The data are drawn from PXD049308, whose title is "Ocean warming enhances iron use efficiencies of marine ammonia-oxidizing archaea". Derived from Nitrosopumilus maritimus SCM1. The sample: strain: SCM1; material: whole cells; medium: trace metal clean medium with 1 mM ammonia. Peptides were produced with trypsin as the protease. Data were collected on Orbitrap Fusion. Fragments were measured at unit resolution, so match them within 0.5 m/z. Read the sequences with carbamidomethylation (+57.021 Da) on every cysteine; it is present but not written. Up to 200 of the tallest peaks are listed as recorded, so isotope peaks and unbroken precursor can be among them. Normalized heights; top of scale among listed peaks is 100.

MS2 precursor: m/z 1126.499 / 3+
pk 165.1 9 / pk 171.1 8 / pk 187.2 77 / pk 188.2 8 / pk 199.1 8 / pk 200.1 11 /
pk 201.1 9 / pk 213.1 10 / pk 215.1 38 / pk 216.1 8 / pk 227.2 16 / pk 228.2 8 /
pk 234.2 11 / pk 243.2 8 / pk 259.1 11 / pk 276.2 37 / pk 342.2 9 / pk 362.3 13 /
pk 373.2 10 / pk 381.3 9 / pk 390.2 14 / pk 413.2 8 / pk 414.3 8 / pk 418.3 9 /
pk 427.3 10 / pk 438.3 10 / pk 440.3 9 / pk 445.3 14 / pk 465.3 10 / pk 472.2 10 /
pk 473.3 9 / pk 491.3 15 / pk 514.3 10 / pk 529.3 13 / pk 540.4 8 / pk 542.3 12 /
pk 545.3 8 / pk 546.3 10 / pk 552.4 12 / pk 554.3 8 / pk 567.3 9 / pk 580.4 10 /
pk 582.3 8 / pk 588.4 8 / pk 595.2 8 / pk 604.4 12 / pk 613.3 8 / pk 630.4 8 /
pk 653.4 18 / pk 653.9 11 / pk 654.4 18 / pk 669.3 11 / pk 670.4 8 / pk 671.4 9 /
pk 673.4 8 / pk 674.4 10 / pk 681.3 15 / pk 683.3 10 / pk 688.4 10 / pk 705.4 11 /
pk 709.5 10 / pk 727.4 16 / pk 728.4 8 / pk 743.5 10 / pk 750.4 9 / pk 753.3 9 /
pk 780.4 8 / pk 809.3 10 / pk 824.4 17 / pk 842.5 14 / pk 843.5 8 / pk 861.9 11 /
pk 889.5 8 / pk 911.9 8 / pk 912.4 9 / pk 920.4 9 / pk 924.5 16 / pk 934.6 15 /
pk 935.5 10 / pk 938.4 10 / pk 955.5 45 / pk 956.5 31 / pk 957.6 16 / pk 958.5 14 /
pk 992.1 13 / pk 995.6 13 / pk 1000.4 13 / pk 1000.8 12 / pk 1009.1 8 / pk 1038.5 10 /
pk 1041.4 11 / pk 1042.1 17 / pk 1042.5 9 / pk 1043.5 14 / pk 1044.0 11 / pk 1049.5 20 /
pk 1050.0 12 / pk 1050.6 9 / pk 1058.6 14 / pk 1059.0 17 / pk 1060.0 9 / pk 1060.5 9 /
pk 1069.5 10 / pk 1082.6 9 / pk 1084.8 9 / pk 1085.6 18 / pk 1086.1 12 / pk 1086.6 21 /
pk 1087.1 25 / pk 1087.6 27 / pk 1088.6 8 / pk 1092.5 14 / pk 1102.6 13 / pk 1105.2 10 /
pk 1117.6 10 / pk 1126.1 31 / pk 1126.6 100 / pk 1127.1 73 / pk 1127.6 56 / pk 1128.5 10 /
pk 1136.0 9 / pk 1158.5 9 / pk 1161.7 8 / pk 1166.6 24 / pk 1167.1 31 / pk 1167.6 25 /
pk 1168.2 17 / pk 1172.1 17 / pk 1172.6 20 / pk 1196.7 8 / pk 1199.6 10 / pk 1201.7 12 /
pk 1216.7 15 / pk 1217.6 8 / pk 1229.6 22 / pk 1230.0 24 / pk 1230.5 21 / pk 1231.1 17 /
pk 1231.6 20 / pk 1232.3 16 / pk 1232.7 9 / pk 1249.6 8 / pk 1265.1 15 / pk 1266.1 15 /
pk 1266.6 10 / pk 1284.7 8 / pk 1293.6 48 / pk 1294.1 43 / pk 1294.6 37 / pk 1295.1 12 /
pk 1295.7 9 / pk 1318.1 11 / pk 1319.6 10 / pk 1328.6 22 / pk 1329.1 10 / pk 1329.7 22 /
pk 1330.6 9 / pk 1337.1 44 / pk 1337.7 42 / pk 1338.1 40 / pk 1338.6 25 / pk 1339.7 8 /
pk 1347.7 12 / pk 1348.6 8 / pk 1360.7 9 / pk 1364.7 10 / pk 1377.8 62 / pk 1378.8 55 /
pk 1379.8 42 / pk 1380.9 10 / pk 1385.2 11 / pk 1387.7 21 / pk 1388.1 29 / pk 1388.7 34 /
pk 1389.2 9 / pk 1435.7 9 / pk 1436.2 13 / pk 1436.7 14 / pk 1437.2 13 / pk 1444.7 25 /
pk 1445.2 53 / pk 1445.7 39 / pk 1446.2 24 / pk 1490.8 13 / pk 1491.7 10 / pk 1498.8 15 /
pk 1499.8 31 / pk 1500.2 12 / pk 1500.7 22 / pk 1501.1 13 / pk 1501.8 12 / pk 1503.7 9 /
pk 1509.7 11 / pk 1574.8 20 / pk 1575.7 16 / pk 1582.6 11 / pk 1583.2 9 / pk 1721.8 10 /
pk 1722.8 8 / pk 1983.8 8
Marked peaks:
- y2 +SK, 234.2
- y3 +F, 381.3
- y4 +G, 438.3
- y5 +N, 552.4
- y6 +E, 681.3
- y7 +K, 809.3
- y8 +D, 924.5
- y9 +Y, 1087.6
- y10 +E, 1216.7
- y11 +M, 1347.7
- y14 +GGL, 1574.8
- y15 +F, 1721.8
- y16++ +T, 911.9
- y17++ +C, 992.1
- y18++ +V, 1041.4
- y20++ +CT, 1172.1
- y21++ +D, 1230.0
- y22++ +A, 1265.1
- y23++ +G, 1293.6
- y24++ +S, 1337.1
- y25++ +T, 1387.7
- y26++ +N, 1444.7
- b2 +TI, 215.1
- b3 +F, 362.3
- b5 +QN, 604.4
- b6 +T, 705.4
- b9 +SGA, 920.4
- a2, 187.2
- y9 13C, 1088.6
- y10 13C, 1217.6
- y11 13C, 1348.6
- y14 13C, 1575.7
- y15 13C, 1722.8
Suggested sequence: TIFQNTSGADCTVCTFGGLMEYDKENGFSK
Reliability: secure
Theoretical neutral mass: 3376.4686 Da
Matched intensity: 18%
Backbone bonds with an ion: 24 of 29
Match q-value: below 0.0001
Protein match: Mevalonate kinase (mvk, A9A427)
Precursor neutral mass: 3376.475 Da
Residues the ladder does not order: T1-I2, C11-T12, G17-L19, S29-K30